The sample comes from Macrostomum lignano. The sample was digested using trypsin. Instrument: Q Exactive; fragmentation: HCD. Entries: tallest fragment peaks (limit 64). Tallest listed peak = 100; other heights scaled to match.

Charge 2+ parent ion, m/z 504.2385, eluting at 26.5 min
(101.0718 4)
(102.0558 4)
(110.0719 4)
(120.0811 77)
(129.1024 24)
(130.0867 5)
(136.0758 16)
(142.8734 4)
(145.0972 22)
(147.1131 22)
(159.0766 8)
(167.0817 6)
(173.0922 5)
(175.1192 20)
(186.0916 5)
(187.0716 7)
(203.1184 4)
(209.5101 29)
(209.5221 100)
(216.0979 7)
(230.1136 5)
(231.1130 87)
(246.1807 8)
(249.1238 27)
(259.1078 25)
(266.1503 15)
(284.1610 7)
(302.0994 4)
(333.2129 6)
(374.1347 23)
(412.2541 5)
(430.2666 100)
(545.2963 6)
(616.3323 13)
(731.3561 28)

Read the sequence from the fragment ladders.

The precursor at m/z 504.2385, charge 2+, has a neutral mass of 1006.462 Da.

Reading the y ions from the C-terminus, with water plus a proton (19.018) as the start:
y1 147.1131: +128.0953 = K
y2 246.1807: +99.0676 = V
y3 333.2129: +87.0322 = S
y4 430.2666: +97.0537 = P
y5 545.2963: +115.0297 = D
y6 616.3323: +71.0360 = A
y7 731.3561: +115.0238 = D
Difference between MH+ and the last y ion: 276.11 = a gap consistent with E + F

Partial sequence: [276.11 Da]DADPSVK.

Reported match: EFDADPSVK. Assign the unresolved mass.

276.11 = EF (calculated 276.111)
Total: 1006.461 Da calculated, 1006.462 Da from the precursor.

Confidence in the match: firm
Fragment annotation: 147.1131 -> y1; 246.1807 -> y2; 333.2129 -> y3; 430.2666 -> y4; 545.2963 -> y5; 616.3323 -> y6; 731.3561 -> y7; 129.1024 -> y1-H2O; 130.0867 -> y1-NH3; 412.2541 -> y4-H2O; 259.1078 -> b2-H2O; 374.1347 -> b3-H2O; 102.0558 -> a1; 249.1238 -> a2; 159.0766 -> int DA-CO; 187.0716 -> int DA; 266.1503 -> int PSV-H2O; 284.1610 -> int PSV; 302.0994 -> int DAD; 120.0811 -> immonium F